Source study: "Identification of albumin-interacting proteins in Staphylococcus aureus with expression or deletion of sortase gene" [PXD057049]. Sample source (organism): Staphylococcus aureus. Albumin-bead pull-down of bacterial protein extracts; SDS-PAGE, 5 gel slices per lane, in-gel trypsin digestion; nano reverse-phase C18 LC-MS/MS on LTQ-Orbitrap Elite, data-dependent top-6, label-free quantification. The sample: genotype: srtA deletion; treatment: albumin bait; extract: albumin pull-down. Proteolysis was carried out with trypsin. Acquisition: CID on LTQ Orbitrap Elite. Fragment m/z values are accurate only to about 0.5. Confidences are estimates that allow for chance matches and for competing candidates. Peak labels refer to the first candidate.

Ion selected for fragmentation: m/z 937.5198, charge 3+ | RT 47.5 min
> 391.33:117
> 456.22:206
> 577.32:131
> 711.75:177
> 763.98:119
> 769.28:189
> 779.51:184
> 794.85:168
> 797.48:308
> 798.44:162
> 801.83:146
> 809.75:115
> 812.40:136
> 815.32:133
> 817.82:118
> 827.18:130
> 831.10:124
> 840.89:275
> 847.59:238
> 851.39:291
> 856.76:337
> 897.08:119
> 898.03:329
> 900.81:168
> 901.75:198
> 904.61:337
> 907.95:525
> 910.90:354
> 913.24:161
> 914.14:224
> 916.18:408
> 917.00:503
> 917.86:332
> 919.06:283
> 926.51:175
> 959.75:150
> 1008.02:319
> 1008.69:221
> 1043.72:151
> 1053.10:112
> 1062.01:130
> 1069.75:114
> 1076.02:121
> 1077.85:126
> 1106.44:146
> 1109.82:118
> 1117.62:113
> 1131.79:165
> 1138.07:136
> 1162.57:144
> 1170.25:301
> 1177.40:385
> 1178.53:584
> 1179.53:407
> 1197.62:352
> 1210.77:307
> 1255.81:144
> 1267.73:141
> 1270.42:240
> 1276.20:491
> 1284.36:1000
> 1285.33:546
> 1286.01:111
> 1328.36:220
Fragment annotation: 1284.36 b22(2+); 1178.53 y20(2+); 904.61 b15(2+); 856.76 b22(3+); 1008.02 y17(2+); 797.48 b7; 1210.77 b21(2+); 840.89 b14(2+); 456.22 b4; 711.75 b12(2+); 1131.79 y10; 798.44 b7 M+1; 959.75 b16-18(2+); 577.32 y5; 391.33 y3; 1117.62 b19(2+)
Matches:
1. RPSDVLEIREILEEQKANISVFPK (confidence 90%)
Molecular formula: C125H208N34O39
Monoisotopic mass: 2809.5338 Da
Share of listed intensity explained: 30%
Cleavages seen: 8 of 23
Protein: Pyruvate kinase (pyk, Q99TG5)
Location: 196-219
Species: Staphylococcus aureus
Measured neutral mass: 2809.538 Da